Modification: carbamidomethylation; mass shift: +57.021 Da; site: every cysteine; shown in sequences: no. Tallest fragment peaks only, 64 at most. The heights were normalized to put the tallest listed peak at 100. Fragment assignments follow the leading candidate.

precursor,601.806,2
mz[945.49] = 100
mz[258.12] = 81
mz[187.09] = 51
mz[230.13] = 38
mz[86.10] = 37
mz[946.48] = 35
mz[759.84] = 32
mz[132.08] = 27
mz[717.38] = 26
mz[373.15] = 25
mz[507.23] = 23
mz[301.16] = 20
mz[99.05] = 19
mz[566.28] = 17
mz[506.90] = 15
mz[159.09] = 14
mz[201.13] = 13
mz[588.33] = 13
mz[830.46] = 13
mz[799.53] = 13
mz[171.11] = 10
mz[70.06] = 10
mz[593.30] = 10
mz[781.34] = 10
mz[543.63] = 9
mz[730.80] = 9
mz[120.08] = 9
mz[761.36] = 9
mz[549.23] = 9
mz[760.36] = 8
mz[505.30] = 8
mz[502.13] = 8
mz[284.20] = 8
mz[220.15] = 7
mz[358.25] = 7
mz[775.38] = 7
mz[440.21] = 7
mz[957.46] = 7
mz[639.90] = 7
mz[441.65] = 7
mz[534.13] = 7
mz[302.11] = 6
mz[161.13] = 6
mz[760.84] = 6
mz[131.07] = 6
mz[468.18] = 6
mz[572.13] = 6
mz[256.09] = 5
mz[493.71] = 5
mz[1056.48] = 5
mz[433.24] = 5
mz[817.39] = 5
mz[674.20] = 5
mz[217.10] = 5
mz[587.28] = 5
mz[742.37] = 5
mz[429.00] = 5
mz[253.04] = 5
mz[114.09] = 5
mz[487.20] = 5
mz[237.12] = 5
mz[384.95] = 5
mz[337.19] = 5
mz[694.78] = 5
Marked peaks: 588.33 = y_5 | 717.38 = y_6 | 830.46 = y_7 | 945.49 = y_8 | 566.28 = y_9^2+ | 258.12 = b_2 | 373.15 = b_3 | 1056.48 = b_9 | 230.13 = a_2 | 86.10 = Imm-L/I | 159.09 = Imm-W
Possible identities:
1) AWDLEENVVK, very high, 99%
Cleavages seen: 6 of 9
Protein match: 11S seed storage protein (L484_010853, W9SME0)
Protein positions: 148-157
Order not shown by the fragments: E6-V9

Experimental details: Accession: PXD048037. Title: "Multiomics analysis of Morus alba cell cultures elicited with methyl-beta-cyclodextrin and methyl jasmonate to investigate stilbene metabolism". The sample is from Morus alba. Morus alba cell suspension cultures were elicited with methyl-beta-cyclodextrin plus methyl jasmonate to study stilbene biosynthesis. Elicited and control cultures were sampled over a time course, and label-free proteomics was run at 24, 48 and 72 hours alongside RNA-seq used to reannotate the genome. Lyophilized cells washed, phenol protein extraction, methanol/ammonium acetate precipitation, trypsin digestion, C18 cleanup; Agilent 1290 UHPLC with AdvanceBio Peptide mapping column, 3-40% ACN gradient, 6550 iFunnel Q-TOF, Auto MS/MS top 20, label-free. The sample: material: suspension culture cells; extract: total protein, phenol extraction, tryptic digest; treatment: control (unelicited); time: 72 h. The protease here was trypsin. Precursors were fragmented using CID; instrument: 6550 iFunnel Q-TOF LC/MS.